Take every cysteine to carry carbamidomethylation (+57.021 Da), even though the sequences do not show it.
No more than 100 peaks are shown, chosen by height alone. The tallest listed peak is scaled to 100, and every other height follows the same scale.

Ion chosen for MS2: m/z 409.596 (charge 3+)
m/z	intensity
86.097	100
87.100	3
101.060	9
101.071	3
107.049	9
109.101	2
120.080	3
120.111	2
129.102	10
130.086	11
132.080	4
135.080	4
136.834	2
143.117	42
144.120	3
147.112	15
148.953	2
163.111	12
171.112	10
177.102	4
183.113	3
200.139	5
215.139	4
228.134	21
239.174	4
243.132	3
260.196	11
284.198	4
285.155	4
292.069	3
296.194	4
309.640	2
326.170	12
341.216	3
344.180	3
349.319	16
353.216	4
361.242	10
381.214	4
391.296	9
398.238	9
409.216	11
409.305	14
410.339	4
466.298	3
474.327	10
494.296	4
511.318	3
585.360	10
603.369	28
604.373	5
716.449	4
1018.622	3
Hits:
#1 GILNLLQ[+0.9840]LTLK | almost certain, 99%
PTMs: deamidation on Q7; Monoisotopic mass: 1225.7646 Da; Matched intensity: 69%; Backbone bonds with an ion: 9 of 10; Neutral mass: 1225.766 Da
Assignments: 147.112 [y1 +K] | 260.196 [y2 +L] | 361.242 [y3 +T] | 474.327 [y4 +L] | 603.369 [y5 +Q[+0.9840]] | 716.449 [y6 +L] | 171.112 [b2 +GI] | 284.198 [b3 +L] | 398.238 [b4 +N] | 511.318 [b5 +L] | 129.102 [y1-H2O] | 130.086 [y1-NH3] | 381.214 [b4-NH3] | 494.296 [b5-NH3] | 143.117 [a2] | 200.139 [LN-CO internal] | 215.139 [LT internal] | 228.134 [LN internal] | 243.132 [LQ[+0.9840] internal] | 326.170 [Q[+0.9840]LT-H2O internal] | 341.216 [ILN internal] | 344.180 [Q[+0.9840]LT internal] | 86.097 [imm L/I] | 87.100 [imm L/I M+1] | 144.120 [a2 M+1] | 604.373 [y5 M+1]

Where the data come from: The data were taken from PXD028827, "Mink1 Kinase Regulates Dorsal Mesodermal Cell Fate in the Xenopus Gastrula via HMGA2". The sample comes from Xenopus tropicalis. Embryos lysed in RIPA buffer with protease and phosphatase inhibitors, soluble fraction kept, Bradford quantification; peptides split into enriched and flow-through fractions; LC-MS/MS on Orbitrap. Mass spectrometer used: LTQ Orbitrap Elite.